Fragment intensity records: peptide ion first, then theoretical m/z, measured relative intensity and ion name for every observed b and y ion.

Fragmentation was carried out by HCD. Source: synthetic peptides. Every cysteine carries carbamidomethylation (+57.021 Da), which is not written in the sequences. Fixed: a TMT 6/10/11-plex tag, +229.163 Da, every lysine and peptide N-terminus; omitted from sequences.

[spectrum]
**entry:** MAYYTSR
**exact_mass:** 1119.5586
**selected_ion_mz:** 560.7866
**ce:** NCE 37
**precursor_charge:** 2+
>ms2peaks
[175.119,999] y(1)+,
[262.151,60] y(2)+,
[361.211,180] b(1)+,
[363.199,40] y(3)+,
[432.248,230] b(2)+,
[526.262,70] y(4)+,
[595.311,500] b(3)+,
[689.325,80] y(5)+,
[758.374,330] b(4)+,
[760.362,280] y(6)+,
[859.422,140] b(5)+,
[946.454,120] b(6)+

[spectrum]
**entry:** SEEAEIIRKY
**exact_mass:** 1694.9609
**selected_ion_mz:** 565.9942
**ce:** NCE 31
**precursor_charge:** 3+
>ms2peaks
[182.081,30] y(1)+,
[404.766,40] y(4)++,
[446.245,90] b(2)+,
[461.308,689] y(5)++,
[539.339,300] y(2)+,
[561.348,599] y(7)++,
[575.287,330] b(3)+,
[579.322,90] b(8)++,
[625.869,170] y(8)++,
[646.325,240] b(4)+,
[690.390,100] y(9)++,
[775.367,999] b(5)+,
[888.451,270] b(6)+

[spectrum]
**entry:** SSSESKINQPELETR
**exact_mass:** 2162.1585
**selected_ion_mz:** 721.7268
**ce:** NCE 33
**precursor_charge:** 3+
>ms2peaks
[175.119,285] y(1)+,
[276.167,999] y(2)+,
[317.202,95] b(1)+,
[404.234,48] b(2)+,
[518.293,238] y(4)+,
[532.803,333] b(6)++,
[589.345,238] b(7)++,
[620.309,143] b(4)+,
[646.367,380] b(8)++,
[710.396,856] b(9)++,
[744.389,380] y(6)+,
[772.436,190] y(11)++,
[823.443,523] b(11)++,
[872.447,95] y(7)+,
[879.986,190] b(12)++,
[880.473,285] y(13)++,
[923.989,95] y(14)++,
[944.507,571] b(13)++,
[986.490,238] y(8)+,
[995.031,238] b(14)++,
[1099.574,48] y(9)+

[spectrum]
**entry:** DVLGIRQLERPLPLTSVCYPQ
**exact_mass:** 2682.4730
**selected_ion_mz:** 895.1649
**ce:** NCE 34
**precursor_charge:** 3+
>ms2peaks
[147.076,230] y(1)+,
[244.129,999] y(2)+,
[345.197,60] b(1)+,
[407.193,70] y(3)+,
[442.282,30] b(6)++,
[444.266,30] b(2)+,
[557.350,20] b(3)+,
[614.371,20] b(4)+,
[627.374,40] b(9)++,
[705.425,40] b(10)++,
[727.455,10] b(5)+,
[915.562,10] b(14)++,
[966.086,10] b(15)++,
[1009.602,50] b(16)++,
[1059.136,50] b(17)++,
[1139.151,70] b(18)++,
[1170.149,20] y(20)++,
[1220.683,80] b(19)++,
[1253.741,10] b(9)+

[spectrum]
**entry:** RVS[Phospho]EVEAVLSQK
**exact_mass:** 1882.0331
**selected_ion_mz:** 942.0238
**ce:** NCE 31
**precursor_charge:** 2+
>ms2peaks
[376.276,999] y(1)+,
[386.271,629] b(1)+,
[485.340,150] b(2)+,
[504.334,300] y(2)+,
[540.768,30] b(7)++,
[591.366,649] y(3)+,
[704.450,450] y(4)+,
[754.390,70] b(11)++,
[781.381,30] b(4)+,
[803.519,190] y(5)+,
[874.556,370] y(6)+,
[880.449,40] b(5)+,
[1003.599,190] y(7)+,
[1009.492,40] b(6)+,
[1102.667,200] y(8)+,
[1231.710,140] y(9)+

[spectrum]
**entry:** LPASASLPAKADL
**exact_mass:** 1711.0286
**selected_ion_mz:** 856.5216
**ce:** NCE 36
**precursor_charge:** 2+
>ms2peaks
[343.254,999] b(1)+,
[422.260,10] y(6)++,
[440.307,30] b(2)+,
[511.344,50] b(3)+,
[598.376,80] b(4)+,
[669.413,50] b(5)+,
[675.424,60] y(4)+,
[685.398,20] y(12)++,
[697.942,20] b(10)++,
[733.461,20] b(11)++,
[746.461,20] y(5)+,
[756.445,110] b(6)+,
[790.974,20] b(12)++,
[843.514,450] y(6)+,
[869.529,80] b(7)+,
[956.598,50] y(7)+,
[1037.619,10] b(9)+,
[1043.630,40] y(8)+,
[1114.667,20] y(9)+,
[1201.699,20] y(10)+,
[1369.789,90] y(12)+